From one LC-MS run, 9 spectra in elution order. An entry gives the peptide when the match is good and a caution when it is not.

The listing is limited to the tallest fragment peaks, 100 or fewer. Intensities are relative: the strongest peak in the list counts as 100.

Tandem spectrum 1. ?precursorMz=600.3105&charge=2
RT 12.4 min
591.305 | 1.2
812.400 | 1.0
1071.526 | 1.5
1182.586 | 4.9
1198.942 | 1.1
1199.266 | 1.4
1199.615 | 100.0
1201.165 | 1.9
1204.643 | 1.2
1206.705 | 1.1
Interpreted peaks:
- y7, 812.400
- y10, 1071.526
- p-H2O^2+, 591.305
- p, 1199.615
Top candidate: KSATYSVGMQK 0.60; else something else 0.40

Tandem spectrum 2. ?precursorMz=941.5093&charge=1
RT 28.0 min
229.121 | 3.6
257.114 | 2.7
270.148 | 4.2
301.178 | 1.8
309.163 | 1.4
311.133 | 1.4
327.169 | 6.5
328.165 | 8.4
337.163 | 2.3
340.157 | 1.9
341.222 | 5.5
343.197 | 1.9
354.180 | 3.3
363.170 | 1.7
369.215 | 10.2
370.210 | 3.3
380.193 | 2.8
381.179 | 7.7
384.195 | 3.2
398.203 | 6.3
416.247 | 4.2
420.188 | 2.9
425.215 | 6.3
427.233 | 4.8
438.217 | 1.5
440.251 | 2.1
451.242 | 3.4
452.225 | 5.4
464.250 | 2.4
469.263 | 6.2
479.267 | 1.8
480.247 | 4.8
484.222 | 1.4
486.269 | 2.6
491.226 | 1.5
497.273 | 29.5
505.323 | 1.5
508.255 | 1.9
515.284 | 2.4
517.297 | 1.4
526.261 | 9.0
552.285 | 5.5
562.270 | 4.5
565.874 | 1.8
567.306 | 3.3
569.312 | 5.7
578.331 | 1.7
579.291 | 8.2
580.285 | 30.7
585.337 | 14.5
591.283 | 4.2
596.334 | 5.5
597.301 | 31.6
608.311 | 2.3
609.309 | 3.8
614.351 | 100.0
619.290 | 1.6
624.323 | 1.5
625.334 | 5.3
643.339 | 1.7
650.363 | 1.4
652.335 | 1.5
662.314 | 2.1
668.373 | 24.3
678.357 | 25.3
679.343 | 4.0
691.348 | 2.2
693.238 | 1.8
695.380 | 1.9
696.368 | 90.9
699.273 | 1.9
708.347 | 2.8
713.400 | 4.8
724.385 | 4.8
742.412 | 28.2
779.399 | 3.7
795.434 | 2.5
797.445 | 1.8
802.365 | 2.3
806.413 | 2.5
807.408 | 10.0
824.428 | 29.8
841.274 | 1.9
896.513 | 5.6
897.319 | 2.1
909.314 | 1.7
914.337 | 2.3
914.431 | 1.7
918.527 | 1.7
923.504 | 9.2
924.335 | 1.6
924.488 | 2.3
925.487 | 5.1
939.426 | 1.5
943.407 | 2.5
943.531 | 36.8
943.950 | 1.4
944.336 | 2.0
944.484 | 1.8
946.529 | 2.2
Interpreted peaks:
- y4, 416.247
- y5, 517.297
- y6, 614.351
- y7, 742.412
- b3, 328.165
- b4, 425.215
- b5, 526.261
- b6, 597.301
- b7, 696.368
- b8, 824.428
- y6-H2O, 596.334
- b5-H2O, 508.255
- b6-H2O, 579.291
- b7-H2O, 678.357
- b7-NH3, 679.343
- b8-H2O, 806.413
- b8-NH3, 807.408
- a6, 569.312
- a7, 668.373
- p-H2O, 923.504
- p-NH3, 924.488
- internal PTA, 270.148
- internal QPT, 327.169
- internal QQP, 354.180
- internal PTAV, 369.215
- internal QPTA, 398.203
- internal PTAVQ, 497.273
Top candidate: AQQPTAVQV 0.99

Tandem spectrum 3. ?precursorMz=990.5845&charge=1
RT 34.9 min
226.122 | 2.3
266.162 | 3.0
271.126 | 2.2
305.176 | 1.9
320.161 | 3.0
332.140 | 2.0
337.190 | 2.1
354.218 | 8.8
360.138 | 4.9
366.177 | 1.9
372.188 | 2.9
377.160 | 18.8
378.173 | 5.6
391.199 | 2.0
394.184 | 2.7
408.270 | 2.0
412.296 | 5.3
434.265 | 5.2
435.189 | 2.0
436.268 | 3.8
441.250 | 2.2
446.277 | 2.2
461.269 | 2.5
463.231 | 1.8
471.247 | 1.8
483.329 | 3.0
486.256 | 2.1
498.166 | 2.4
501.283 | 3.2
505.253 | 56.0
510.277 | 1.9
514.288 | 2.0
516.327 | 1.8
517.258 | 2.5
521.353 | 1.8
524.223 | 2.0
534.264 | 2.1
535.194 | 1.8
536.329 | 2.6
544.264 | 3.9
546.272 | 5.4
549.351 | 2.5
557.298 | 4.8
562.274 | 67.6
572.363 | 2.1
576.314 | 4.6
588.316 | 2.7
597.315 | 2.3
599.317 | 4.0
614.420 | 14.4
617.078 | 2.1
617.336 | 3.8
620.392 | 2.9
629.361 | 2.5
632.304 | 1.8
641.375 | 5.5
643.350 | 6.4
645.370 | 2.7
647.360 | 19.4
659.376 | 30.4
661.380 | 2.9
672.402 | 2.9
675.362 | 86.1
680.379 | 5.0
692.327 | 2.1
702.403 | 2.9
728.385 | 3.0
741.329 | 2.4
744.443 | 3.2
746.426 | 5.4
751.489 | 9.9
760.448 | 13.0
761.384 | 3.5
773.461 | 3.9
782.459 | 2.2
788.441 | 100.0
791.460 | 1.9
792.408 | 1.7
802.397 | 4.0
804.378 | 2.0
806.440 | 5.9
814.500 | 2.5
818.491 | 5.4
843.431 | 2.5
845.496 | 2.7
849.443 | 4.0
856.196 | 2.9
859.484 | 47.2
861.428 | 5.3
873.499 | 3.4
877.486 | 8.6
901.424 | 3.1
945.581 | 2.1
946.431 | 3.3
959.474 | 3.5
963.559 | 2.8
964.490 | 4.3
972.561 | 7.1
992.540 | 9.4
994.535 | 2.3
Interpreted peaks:
- y6, 614.420
- y7, 751.489
- b3, 377.160
- b4, 505.253
- b5, 562.274
- b6, 675.362
- b7, 788.441
- b8, 859.484
- b5-H2O, 544.264
- a6, 647.360
- a7, 760.448
- p-H2O, 972.561
- internal HK, 266.162
- internal KGII, 412.296
- internal HKGI, 436.268
Top candidate: (-17.03)-QQHKGIIAI 0.99
Likely interfering peptide: ATFPLSVQK (1+), giving b3 320.161, y4 461.269, b6 617.336, y7 818.491

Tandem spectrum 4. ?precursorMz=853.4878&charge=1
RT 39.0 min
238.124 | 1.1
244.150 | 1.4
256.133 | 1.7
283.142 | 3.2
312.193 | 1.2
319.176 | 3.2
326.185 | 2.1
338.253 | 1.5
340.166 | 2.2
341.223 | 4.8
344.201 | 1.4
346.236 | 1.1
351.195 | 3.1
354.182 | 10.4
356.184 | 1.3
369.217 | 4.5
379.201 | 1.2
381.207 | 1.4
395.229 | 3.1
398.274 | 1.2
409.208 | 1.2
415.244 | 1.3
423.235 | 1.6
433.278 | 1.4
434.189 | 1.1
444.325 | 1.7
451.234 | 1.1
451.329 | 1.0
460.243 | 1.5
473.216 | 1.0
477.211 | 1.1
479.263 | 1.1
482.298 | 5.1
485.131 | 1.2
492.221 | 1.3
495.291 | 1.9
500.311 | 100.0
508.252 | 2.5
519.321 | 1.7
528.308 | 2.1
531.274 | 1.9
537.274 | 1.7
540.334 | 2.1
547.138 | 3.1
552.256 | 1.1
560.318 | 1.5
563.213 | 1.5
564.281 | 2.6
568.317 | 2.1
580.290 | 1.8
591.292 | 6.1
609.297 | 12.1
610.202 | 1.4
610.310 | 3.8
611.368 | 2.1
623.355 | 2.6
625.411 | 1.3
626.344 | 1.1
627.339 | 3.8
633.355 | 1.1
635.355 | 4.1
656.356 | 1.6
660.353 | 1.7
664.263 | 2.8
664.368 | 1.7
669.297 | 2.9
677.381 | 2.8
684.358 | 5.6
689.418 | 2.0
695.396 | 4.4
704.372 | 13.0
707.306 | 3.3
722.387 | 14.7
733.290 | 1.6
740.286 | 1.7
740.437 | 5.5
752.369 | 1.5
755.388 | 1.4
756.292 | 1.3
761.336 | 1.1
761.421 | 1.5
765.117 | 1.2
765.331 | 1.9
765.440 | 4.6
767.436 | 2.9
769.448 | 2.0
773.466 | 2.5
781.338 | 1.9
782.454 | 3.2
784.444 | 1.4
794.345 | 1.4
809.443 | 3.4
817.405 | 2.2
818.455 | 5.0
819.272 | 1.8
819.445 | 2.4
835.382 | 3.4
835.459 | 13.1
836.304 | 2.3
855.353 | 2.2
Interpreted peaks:
- y3, 346.236
- y5, 500.311
- y8, 782.454
- b4, 354.182
- b5, 451.234
- b6, 508.252
- b7, 609.297
- b8, 722.387
- y5-H2O, 482.298
- b7-H2O, 591.292
- b8-H2O, 704.372
- a4, 326.185
- a5, 423.235
- p-H2O, 835.459
- internal PGT-H2O, 238.124
- internal PGT, 256.133
- internal PGQ, 283.142
- internal GQPG, 340.166
- internal PGTI, 369.217
- b7 iso1, 610.310
Top candidate: APGQPGTIL 0.99

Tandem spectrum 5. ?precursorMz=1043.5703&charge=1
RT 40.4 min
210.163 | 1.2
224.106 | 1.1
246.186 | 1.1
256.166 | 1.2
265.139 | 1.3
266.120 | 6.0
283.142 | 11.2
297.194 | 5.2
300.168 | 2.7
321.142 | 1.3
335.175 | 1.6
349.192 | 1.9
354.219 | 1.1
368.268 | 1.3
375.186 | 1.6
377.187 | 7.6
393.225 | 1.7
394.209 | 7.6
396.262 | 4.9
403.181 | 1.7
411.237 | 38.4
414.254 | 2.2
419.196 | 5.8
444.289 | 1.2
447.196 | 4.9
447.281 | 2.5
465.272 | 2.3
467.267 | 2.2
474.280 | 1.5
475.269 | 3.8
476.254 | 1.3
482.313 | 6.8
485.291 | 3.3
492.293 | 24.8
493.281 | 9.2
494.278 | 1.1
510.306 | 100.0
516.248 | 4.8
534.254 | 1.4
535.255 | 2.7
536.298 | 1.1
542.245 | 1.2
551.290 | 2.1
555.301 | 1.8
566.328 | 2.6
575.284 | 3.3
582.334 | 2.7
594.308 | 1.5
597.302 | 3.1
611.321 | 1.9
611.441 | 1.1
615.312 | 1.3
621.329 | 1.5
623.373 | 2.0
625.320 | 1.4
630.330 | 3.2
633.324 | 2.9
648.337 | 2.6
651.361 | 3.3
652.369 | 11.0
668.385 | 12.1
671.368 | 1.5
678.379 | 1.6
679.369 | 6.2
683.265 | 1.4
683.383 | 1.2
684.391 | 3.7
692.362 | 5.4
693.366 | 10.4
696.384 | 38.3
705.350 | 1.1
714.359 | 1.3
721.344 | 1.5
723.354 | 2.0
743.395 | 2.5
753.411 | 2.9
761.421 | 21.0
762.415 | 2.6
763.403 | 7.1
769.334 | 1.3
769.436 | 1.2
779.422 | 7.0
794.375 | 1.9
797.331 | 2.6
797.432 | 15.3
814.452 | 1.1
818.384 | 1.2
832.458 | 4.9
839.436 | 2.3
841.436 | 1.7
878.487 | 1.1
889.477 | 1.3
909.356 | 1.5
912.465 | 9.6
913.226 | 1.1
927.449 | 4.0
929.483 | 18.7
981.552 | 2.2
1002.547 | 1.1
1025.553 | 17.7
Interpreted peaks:
- y4, 534.254
- y5, 633.324
- y6, 761.421
- y7, 832.458
- b3, 283.142
- b4, 411.237
- b5, 510.306
- b6, 696.384
- b7, 797.432
- b8, 912.465
- y4-H2O, 516.248
- y5-H2O, 615.312
- y7-H2O, 814.452
- b4-H2O, 393.225
- b4-NH3, 394.209
- b5-H2O, 492.293
- b5-NH3, 493.281
- b6-H2O, 678.379
- b6-NH3, 679.369
- b7-H2O, 779.422
- a5, 482.313
- a6, 668.385
- a7, 769.436
- p-H2O, 1025.553
- internal PAK, 297.194
- internal PAKV, 396.262
- internal KVW, 414.254
- internal AKVW, 485.291
- internal PAKVW, 582.334
- internal PAKVWT, 683.383
- b5-NH3 iso1, 494.278
- y6 iso1, 762.415
Top candidate: NPAKVWTDL 0.99

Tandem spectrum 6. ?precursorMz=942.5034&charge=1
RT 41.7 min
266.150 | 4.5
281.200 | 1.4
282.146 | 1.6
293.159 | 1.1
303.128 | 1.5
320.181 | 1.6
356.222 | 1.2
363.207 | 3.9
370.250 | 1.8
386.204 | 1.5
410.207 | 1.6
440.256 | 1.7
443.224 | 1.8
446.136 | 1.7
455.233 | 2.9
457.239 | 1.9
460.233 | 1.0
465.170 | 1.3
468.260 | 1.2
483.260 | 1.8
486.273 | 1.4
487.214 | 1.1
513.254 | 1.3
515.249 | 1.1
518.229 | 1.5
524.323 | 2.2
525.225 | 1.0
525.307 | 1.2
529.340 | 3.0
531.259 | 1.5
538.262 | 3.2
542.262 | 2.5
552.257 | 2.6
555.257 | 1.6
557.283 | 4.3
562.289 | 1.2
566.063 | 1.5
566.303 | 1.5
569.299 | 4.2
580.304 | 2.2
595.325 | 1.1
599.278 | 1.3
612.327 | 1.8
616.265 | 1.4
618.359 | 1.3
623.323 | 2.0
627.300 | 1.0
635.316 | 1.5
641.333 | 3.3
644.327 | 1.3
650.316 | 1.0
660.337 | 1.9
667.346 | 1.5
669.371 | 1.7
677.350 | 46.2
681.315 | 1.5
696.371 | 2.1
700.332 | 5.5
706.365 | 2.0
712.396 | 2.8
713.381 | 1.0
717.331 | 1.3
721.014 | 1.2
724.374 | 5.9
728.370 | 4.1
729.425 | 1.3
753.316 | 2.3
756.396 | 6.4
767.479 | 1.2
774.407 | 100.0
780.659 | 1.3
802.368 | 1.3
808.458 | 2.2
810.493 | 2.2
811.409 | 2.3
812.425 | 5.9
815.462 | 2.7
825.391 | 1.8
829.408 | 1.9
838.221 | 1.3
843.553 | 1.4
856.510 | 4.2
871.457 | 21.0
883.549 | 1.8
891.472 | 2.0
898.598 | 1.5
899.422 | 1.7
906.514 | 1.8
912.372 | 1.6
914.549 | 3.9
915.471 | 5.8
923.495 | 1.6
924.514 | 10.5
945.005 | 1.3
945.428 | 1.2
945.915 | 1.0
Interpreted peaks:
- y3, 320.181
- y4, 483.260
- y5, 580.304
- y6, 677.350
- y7, 774.407
- y8, 871.457
- b3, 266.150
- b4, 363.207
- b6, 623.323
- b7, 724.374
- b8, 811.409
- y5-H2O, 562.289
- y7-H2O, 756.396
- b7-H2O, 706.365
- a6, 595.325
- a7, 696.371
- p-H2O, 924.514
- internal PPPY, 455.233
Top candidate: APPPPYTSL 0.99

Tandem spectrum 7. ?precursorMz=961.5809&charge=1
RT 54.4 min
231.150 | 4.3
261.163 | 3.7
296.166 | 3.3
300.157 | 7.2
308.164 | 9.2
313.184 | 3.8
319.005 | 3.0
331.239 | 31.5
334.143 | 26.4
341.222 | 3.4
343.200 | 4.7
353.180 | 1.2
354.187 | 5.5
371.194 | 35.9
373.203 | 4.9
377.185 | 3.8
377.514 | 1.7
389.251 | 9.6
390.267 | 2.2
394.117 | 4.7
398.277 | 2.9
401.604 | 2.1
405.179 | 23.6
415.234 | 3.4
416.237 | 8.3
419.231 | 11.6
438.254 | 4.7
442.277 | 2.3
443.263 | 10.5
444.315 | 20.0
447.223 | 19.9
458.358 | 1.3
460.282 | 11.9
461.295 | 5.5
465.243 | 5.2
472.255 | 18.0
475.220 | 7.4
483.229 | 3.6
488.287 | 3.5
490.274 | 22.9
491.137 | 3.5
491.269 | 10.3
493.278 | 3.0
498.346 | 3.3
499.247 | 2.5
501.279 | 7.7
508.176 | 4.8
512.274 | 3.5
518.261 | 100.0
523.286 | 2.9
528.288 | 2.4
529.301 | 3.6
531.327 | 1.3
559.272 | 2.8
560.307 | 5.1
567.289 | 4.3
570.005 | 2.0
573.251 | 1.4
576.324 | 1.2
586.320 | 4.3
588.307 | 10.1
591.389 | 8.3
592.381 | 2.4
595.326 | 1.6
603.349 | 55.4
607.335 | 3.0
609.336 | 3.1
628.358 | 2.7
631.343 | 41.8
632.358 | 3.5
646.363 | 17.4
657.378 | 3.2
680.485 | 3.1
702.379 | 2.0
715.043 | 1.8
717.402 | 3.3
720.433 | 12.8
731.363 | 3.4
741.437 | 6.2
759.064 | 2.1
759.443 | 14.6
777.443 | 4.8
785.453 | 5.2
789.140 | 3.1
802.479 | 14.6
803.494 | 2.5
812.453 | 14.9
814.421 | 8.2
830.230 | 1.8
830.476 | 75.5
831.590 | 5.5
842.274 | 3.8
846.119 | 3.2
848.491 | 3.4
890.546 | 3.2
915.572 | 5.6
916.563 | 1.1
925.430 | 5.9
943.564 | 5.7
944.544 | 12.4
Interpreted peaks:
- y3, 331.239
- y4, 444.315
- y5, 591.389
- y6, 720.433
- y7, 777.443
- y8, 890.546
- b4, 371.194
- b5, 518.261
- b6, 631.343
- b7, 759.443
- b8, 830.476
- b4-H2O, 353.180
- b7-H2O, 741.437
- b8-H2O, 812.453
- a4, 343.200
- a5, 490.274
- a6, 603.349
- a8, 802.479
- p-H2O, 943.564
- p-NH3, 944.544
- internal FI, 261.163
- internal LGE, 300.157
- internal GEF, 334.143
- internal FIK, 389.251
- internal LGEF, 447.223
- a5 iso1, 491.269
- a8 iso1, 803.494
Top candidate: ALGEFIKAL 0.99

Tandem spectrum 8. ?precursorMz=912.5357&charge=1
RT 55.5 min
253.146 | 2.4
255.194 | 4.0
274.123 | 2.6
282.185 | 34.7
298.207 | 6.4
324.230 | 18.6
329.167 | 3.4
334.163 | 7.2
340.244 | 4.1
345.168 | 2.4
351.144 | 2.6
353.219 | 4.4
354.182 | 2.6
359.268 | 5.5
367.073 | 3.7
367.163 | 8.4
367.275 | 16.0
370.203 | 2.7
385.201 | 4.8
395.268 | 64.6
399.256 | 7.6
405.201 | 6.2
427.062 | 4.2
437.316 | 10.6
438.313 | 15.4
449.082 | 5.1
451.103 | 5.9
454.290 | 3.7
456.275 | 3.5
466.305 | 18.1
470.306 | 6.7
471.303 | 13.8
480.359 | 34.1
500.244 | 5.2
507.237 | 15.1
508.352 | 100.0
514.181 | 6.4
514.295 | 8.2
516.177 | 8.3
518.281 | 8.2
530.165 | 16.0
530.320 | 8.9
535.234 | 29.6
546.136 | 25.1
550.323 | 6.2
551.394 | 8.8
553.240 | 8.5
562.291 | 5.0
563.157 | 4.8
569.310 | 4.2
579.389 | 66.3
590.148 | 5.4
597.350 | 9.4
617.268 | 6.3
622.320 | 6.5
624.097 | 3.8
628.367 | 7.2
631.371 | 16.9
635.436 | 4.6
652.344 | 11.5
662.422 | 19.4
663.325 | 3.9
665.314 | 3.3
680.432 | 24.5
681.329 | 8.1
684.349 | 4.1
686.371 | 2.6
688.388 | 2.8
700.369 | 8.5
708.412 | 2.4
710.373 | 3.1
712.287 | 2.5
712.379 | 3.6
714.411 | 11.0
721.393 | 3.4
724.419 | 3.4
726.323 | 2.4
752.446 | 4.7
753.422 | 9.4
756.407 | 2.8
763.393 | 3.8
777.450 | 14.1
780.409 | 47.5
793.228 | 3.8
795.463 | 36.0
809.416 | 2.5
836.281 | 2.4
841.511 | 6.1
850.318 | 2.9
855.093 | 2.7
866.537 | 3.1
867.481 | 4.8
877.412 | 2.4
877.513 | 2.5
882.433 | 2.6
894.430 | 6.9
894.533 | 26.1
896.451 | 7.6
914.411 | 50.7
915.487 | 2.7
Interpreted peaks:
- y3, 334.163
- y4, 405.201
- y5, 518.281
- y6, 631.371
- y8, 841.511
- b3, 282.185
- b4, 395.268
- b5, 508.352
- b6, 579.389
- b7, 680.432
- b8, 795.463
- b7-H2O, 662.422
- b8-H2O, 777.450
- a4, 367.275
- a5, 480.359
- a6, 551.394
- p-H2O, 894.533
- internal PIL, 324.230
- internal LIAT, 399.256
- internal PILI, 437.316
Top candidate: APILIATDV 0.99

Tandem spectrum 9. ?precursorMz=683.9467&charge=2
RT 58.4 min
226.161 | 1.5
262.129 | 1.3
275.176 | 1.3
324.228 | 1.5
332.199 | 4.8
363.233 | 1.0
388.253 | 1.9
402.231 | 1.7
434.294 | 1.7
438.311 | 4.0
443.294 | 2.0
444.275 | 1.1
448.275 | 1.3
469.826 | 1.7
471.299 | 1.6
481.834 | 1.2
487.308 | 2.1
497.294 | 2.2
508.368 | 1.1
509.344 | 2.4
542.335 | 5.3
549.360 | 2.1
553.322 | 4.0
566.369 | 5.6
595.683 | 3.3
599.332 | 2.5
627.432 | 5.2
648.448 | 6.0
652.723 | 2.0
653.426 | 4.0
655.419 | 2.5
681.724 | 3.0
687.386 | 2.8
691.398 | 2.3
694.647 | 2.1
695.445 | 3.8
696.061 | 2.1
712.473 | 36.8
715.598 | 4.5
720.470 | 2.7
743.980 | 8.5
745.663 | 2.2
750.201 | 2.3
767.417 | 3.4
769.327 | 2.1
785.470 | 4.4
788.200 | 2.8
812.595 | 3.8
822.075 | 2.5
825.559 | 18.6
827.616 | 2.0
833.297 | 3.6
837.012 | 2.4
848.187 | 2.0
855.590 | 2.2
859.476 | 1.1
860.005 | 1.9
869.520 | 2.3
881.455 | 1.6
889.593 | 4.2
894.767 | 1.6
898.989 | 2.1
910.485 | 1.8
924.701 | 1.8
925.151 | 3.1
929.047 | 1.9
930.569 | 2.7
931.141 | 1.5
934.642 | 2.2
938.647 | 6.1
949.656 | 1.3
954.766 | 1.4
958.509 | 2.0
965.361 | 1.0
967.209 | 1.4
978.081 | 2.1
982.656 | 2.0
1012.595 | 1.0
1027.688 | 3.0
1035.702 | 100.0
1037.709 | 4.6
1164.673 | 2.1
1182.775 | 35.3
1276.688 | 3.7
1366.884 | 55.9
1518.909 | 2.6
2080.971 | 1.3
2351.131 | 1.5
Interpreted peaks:
- y2, 275.176
- y3, 388.253
- y6, 712.473
- y7, 825.559
- y8, 938.647
- y8^2+, 469.826
- y9, 1035.702
- y10, 1182.775
- b3, 332.199
- b5, 542.335
- b6, 655.419
- y6-NH3, 695.445
- a6, 627.432
- p, 1366.884
- internal PLL, 324.228
- internal LPKV, 438.311
- internal LFPL, 471.299
- internal PKVLQ, 566.369
- internal PLLPKV, 648.448
Top candidate: ALFPLLPKVLQK 0.99

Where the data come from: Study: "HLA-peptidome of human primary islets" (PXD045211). Material from Homo sapiens was analysed. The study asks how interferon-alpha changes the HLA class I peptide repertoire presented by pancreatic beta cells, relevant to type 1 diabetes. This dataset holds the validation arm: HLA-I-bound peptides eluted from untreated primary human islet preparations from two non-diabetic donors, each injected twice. The peptides under study were measured in the absence of a protease digestion step. MS instrument: timsTOF SCP.